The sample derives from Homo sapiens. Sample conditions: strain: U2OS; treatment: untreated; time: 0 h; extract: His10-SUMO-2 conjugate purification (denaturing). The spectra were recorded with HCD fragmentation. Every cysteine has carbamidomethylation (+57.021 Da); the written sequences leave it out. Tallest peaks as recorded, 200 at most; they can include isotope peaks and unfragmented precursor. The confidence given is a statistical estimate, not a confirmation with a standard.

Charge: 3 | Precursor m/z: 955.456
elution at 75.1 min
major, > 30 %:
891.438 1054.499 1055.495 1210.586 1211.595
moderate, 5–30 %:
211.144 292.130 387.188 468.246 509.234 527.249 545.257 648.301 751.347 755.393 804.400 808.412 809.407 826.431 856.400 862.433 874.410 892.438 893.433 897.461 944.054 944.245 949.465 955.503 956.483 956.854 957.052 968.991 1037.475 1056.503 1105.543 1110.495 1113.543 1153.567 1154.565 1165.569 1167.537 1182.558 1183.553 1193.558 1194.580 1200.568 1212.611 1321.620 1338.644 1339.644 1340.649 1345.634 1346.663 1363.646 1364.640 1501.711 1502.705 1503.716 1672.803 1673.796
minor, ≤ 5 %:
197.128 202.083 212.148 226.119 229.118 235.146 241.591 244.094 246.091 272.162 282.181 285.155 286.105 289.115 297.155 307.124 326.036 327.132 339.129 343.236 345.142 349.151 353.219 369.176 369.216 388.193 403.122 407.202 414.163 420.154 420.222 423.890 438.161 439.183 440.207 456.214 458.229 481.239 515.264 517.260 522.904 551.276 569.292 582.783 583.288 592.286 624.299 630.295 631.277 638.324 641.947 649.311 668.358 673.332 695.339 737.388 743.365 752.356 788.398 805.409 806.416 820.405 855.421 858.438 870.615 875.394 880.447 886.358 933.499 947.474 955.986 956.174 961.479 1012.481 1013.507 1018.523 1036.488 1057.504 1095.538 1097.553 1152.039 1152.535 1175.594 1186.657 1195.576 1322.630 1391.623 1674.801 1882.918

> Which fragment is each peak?
307.124,y3
438.161,y4
648.301,y6
804.400,y7
891.438,y8
1054.499,y9
1153.567,y10
1210.586,y11
1338.644,y12
1501.711,y13
272.162,b3
387.188,b4
458.229,b5
545.257,b6
755.393,b8
826.431,b9
897.461,b10
1012.481,b11
1113.543,b12
1200.568,b13
1363.646,b14
289.115,y3-H2O
420.154,y4-H2O
630.295,y6-H2O
631.277,y6-NH3
874.410,y8-NH3
1036.488,y9-H2O
1037.475,y9-NH3
1193.558,y11-NH3
1321.620,y12-NH3
1152.039,y21-NH3++
369.176,b4-H2O
527.249,b6-H2O
624.299,b7-H2O
737.388,b8-H2O
808.412,b9-H2O
1095.538,b12-H2O
1182.558,b13-H2O
1345.634,b14-H2O
517.260,a6
202.083,int(NS)
211.144,int(PL)
229.118,int(LD)
246.091,int(MN)
282.181,int(PLA)
285.155,int(QGV)
292.130,int(YQ)
327.132,int(YY)
349.151,int(YQG)
353.219,int(PLAA)
369.216,int(ASPL)
407.202,int(YSR)
414.163,int(SYY)
468.246,int(PLAAD)
569.292,int(PLAADT)
212.148,int(PL) 13C
388.193,b4 13C
805.409,y7 13C
806.416,y7 13C2
892.438,y8 13C
893.433,y8 13C2
1055.495,y9 13C
1056.503,y9 13C2
1057.504,y9 13C3
1152.535,y21-NH3++ 13C
1154.565,y10 13C
1183.553,b13-H2O 13C
1211.595,y11 13C
1322.630,y12-NH3 13C
1339.644,y12 13C
1340.649,y12 13C2
1364.640,b14 13C
1502.705,y13 13C
1503.716,y13 13C2

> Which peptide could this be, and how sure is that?
TGLDASPLAADTSYYQGVYSRPIMNSS
Confidence: firm

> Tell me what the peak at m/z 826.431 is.
m/z 826.431 corresponds to b9, i.e. the first 9 residues (TGLDASPLA), charge 1+.